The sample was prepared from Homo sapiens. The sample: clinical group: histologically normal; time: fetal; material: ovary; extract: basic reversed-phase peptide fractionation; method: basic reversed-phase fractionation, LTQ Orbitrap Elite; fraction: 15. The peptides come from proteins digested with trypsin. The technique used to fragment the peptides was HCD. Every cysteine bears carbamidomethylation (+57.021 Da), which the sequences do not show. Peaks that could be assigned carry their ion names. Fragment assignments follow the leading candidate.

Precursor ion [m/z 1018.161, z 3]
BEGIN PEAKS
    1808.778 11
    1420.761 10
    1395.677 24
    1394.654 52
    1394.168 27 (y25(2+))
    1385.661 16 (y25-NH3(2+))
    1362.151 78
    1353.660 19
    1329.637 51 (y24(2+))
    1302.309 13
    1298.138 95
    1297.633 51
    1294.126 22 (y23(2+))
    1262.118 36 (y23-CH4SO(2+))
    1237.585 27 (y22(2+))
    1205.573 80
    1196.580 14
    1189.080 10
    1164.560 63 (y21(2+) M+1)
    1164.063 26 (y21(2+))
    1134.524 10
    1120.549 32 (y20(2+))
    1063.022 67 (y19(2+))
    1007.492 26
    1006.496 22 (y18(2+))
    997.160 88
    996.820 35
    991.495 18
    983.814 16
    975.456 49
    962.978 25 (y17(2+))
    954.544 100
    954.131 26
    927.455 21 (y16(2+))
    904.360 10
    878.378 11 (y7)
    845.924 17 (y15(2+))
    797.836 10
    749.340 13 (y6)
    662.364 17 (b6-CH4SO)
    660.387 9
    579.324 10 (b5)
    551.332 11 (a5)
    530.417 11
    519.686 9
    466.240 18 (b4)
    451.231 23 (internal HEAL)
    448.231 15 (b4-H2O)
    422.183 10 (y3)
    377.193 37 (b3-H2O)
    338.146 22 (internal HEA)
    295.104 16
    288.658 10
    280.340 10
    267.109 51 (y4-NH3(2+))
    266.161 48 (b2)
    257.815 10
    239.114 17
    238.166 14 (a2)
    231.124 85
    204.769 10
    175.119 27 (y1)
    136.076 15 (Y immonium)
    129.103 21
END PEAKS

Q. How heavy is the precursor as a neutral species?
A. 3051.461 Da. Working: subtract the proton mass 1.00728 from the m/z, then multiply by 3.

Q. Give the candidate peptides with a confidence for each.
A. KHEALM(+15.99)SDLSAYGSSIQALREQAQSCR - almost certain

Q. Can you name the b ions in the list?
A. b2, b4 and b5.

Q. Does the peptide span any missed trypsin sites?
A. Yes, 2; the enzyme did not cut after K1 and R20.

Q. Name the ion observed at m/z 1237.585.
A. The peak at m/z 1237.585 is assigned to y22(2+), which represents the last 22 residues (MSDLSAYGSSIQALREQAQSCR), charge 2+.

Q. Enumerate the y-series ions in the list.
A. y1, y3, y6, y7, y15, y16, y17, y18, y19, y20, y21, y22, y23, y24 and y25.